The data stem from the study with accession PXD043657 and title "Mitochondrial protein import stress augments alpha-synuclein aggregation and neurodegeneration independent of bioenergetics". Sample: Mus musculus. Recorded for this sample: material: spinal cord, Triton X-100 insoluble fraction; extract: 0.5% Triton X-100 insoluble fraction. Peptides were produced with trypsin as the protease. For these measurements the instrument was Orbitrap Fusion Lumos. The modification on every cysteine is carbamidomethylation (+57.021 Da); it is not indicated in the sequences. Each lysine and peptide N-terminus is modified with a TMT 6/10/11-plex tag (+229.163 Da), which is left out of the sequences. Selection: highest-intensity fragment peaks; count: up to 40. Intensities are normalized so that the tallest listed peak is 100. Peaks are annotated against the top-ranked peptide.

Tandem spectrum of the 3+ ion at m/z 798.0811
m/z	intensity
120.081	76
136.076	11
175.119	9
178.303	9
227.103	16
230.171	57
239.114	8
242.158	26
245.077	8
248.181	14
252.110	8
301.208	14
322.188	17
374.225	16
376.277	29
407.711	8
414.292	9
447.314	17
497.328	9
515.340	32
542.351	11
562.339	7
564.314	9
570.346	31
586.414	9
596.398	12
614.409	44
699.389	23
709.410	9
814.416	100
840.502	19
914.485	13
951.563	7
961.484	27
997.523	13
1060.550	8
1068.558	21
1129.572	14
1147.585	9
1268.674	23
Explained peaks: 175.119 -> y_1 +R; 322.188 -> y_2 +F; 564.314 -> y_4 +LE; 914.485 -> y_8; 374.225 -> b_2 +SG; 570.346 -> b_4 +PV; 699.389 -> b_5 +E; 814.416 -> b_6 +D; 961.484 -> b_7 +F; 1060.550 -> b_8 +V; 1147.585 -> b_9 +S; 997.523 -> y_9-CH4SO; 1068.558 -> y_10-CH4SO; 1268.674 -> y_12-CH4SO; 1129.572 -> b_9-H2O; 542.351 -> a_4; 245.077 -> internal ED; 252.110 -> internal GGH; 120.081 -> imm. F; 230.171 -> tag ion
Match: SGPVEDFVSLAM(ox)VGGHLEFR (high)
Mods: oxidation on M12
Formula: C104[13C]4H167N26[15N]O32S
Calculated mass: 2391.2096 Da
Precursor mass error: +5.0 ppm
Matched intensity: 61%
Backbone bonds with an ion: 11 of 19
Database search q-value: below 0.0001